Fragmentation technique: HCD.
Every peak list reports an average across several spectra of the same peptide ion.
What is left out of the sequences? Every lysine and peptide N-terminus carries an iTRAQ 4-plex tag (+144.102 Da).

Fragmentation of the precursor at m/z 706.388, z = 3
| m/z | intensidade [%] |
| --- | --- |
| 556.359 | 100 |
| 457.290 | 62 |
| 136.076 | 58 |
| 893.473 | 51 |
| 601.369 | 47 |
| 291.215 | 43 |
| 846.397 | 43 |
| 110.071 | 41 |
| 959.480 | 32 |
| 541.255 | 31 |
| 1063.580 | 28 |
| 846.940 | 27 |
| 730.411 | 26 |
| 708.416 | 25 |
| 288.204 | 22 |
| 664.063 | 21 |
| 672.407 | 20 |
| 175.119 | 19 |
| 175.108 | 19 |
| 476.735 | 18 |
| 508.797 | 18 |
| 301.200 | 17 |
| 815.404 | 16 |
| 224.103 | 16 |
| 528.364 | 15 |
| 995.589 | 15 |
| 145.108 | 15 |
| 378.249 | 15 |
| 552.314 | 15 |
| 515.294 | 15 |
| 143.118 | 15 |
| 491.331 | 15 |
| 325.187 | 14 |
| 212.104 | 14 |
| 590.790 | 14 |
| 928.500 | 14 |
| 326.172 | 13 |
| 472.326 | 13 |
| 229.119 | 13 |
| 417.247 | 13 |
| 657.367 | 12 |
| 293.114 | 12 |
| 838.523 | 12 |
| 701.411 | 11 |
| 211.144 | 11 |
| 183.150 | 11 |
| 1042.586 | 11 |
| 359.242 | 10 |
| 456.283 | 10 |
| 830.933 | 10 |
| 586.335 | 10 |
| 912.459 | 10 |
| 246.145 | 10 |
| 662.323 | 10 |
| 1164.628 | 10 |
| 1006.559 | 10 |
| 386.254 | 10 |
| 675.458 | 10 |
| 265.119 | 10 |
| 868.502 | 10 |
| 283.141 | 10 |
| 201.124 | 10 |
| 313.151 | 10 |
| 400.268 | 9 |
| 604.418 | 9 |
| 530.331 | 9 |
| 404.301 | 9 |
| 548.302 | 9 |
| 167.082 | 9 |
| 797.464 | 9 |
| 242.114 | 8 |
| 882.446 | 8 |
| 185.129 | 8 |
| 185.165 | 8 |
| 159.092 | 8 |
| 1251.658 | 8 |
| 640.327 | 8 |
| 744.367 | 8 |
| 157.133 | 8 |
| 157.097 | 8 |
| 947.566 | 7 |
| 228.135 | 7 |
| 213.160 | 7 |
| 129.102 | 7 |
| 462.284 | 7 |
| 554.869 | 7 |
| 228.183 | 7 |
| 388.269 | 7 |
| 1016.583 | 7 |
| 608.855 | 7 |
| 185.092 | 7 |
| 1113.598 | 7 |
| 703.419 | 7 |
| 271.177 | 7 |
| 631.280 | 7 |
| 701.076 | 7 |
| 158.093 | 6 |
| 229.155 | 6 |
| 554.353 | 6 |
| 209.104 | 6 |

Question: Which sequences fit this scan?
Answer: ENNELAHEVVYAILSK (secure)

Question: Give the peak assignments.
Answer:
mz,ion
110.071,imm. H
136.076,imm. Y
145.108,intact tag
291.215,y1
378.249,y2
476.735,b7²⁺
491.331,y3
541.255,b8²⁺
590.790,b9²⁺
604.418,y4
631.280,b4
640.327,b10²⁺
675.458,y5
744.367,b5
815.404,b6
838.523,y6

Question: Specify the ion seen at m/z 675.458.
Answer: Peak at m/z 675.458, assigned y5: the last 5 residues (AILSK), charge 1+.